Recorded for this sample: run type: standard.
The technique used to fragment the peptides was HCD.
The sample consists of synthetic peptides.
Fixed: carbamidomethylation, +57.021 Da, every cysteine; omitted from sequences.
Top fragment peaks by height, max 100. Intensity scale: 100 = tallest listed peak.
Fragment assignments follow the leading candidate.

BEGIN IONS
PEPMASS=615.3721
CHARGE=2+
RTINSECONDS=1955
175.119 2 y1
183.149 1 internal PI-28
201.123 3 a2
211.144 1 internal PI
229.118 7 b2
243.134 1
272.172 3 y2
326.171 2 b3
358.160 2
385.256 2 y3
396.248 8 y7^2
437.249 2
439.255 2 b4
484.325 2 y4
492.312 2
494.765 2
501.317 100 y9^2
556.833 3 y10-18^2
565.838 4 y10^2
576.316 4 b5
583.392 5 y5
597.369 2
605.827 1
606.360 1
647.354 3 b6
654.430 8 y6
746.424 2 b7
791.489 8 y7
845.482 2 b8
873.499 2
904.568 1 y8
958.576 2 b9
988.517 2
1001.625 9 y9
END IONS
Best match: VEPIHAVVLPR - 99%
PTMs: none; Molecular formula: C57H96N16O14; Monoisotopic mass: 1228.7292 Da; Share of listed intensity explained: 92%